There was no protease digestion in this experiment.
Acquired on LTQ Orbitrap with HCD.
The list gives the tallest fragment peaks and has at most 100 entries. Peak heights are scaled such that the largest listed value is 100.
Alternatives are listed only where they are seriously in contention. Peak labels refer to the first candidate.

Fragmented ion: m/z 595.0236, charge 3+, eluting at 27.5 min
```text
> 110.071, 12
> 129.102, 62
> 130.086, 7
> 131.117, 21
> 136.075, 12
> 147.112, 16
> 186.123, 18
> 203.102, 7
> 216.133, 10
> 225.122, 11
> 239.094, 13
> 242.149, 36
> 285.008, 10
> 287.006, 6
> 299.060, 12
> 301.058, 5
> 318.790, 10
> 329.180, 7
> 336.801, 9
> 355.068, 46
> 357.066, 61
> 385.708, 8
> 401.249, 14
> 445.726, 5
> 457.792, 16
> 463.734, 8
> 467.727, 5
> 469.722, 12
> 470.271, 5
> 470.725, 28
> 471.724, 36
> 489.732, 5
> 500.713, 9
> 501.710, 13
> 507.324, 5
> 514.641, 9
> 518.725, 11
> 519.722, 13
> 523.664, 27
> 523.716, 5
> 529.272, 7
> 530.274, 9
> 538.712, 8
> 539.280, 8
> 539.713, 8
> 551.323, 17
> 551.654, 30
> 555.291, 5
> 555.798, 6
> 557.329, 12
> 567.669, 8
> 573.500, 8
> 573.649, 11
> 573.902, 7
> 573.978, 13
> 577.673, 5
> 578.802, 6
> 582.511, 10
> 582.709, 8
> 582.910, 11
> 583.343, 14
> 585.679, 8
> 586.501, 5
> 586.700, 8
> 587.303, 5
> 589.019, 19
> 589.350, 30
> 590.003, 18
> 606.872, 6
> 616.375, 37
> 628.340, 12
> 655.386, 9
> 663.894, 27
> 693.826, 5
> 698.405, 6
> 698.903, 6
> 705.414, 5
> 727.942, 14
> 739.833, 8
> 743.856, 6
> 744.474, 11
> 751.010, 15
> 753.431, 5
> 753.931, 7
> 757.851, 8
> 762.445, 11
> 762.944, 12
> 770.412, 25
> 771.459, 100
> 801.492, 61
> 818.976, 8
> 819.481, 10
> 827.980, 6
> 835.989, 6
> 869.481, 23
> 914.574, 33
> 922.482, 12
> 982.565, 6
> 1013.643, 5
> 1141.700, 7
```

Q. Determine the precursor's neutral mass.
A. 1782.049 Da, where the mass equals 3 times (m/z − 1.00728).

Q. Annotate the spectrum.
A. 771.46 -> y16^2+ | 129.10 -> y1-H2O | 801.49 -> y8 | 616.38 -> y6 | 242.15 -> b2 | 914.57 -> y9 | 589.35 -> prec-NH3^3+ | 663.89 -> y14^2+ | 770.41 -> b8 | 869.48 -> b9 | 589.02 -> prec-H2O^3+ | 186.12 -> int GK | 457.79 -> y9^2+ | 147.11 -> y1 | 401.25 -> y8^2+ | 727.94 -> y15^2+ | 557.33 -> y17^3+ | 762.94 -> y16-NH3^2+ | 744.47 -> y7 | 225.12 -> b2-NH3 | 216.13 -> int SK | 819.48 -> b17^2+ 13C | 655.39 -> y14-NH3^2+ | 514.64 -> y16^3+ | 385.71 -> b8^2+ | 818.98 -> b17^2+ | 753.93 -> b16-H2O^2+ 13C | 130.09 -> y1-NH3 | 329.18 -> b3 | 1141.70 -> y12 | 982.57 -> b10 | 606.87 -> y13^2+ | 1013.64 -> y10 | 507.32 -> y10^2+ | 705.41 -> b15^2+ | 753.43 -> b16-H2O^2+

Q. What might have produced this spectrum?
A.
#1 LQSKNAGAVIGKGGKNIK	secure, 99%